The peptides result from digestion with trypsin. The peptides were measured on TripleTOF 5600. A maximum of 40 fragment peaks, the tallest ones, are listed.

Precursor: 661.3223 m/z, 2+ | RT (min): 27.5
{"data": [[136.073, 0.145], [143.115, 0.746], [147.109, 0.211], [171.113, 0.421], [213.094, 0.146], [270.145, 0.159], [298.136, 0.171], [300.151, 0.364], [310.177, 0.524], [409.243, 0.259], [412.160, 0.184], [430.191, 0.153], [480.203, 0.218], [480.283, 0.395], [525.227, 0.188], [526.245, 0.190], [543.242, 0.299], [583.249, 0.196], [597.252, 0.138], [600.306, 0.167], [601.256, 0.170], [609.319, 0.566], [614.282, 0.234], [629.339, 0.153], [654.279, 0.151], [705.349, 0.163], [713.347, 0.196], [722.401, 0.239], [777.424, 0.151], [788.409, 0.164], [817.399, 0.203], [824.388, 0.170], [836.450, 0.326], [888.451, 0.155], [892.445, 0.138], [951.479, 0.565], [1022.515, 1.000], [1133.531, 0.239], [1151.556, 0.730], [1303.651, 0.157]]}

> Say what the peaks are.
- y(2) +YK, 310.177
- y(3) +V, 409.243
- y(4) +A, 480.283
- y(5) +E, 609.319
- y(6) +I, 722.401
- y(7) +N, 836.450
- y(8) +D, 951.479
- y(9) +A, 1022.515
- y(10) +E, 1151.556
- b(2) +GI, 171.113
- b(3) +E, 300.151
- b(7), 713.347
- y(10)-H2O, 1133.531
- b(8)-H2O, 824.388
- a(2), 143.115
- immonium Y, 136.073

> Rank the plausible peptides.
  GIEADNIEAVYK, probability 90%

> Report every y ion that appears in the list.
y2, y3, y4, y5, y6, y7, y8, y9 and y10.

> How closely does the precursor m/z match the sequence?
The calculated m/z comes out at 661.3353, for an error of -19.7 ppm.

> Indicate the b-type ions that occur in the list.
b2, b3 and b7.

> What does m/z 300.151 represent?
The peak at m/z 300.151 is b(3): the first 3 residues (GIE), charge 1+.